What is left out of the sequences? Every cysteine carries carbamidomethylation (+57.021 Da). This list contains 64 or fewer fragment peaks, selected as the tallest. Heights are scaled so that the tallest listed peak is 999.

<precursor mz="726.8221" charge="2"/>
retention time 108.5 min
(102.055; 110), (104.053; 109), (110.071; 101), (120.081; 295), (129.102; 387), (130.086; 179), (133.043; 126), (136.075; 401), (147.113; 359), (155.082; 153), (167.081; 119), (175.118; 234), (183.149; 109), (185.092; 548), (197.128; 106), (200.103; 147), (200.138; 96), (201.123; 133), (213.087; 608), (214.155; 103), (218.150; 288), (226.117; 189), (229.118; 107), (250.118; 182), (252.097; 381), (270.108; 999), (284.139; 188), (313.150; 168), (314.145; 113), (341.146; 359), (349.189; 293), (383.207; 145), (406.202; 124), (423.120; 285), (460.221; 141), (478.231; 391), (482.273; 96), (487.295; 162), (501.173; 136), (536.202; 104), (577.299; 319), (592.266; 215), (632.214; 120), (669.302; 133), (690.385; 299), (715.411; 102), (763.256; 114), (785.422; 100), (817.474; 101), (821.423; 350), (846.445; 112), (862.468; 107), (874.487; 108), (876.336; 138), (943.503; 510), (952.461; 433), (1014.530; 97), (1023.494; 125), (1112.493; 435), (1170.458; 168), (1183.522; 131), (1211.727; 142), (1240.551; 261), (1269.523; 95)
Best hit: DPGACMMLVEMAK 99%
Mods: only the fixed ones
Chemical formula: C59H101N15O19S4
Precursor error: +1.1 ppm
Backbone bonds with an ion: 12 of 12
Neutral mass: 1451.630 Da
Order not fixed by the main ion series: none
Identified fragments:
- 147.113: y1
- 218.150: y2
- 349.189: y3
- 478.231: y4
- 577.299: y5
- 690.385: y6
- 821.423: y7
- 952.461: y8
- 1112.493: y9
- 1183.522: y10
- 592.266: y10(2+)
- 1240.551: y11
- 669.302: y12(2+)
- 213.087: b2
- 270.108: b3
- 341.146: b4
- 501.173: b5
- 632.214: b6
- 763.256: b7
- 876.336: b8
- 129.102: y1-H2O
- 130.086: y1-NH3
- 200.138: y2-H2O
- 201.123: y2-NH3
- 460.221: y4-H2O
- 252.097: b3-H2O
- 185.092: a2
- 313.150: a4
- 155.082: internal-PG
- 226.117: internal-PGA
- 229.118: internal-VE
- 423.120: internal-CMM
- 536.202: internal-CMML
- 102.055: E immonium
- 104.053: M immonium
- 133.043: C(cam) immonium
Looks chimeric with: AQNLPWVVVGDENYGEGSSR/3 at m/z 726.35, with y1 175.118, b2 200.103, b3 314.145, y4 406.202, y11 1170.458, y12 1269.523

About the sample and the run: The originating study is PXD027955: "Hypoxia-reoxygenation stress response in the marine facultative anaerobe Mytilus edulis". Taxonomy: Mytilus edulis. Conditions of this sample: material: digestive gland mitochondria; extract: phosphoprotein enrichment; treatment: hypoxia-reoxygenation (10 min anoxia, 15 min reoxygenation). The digestion used trypsin. Spectra were acquired on Q Exactive.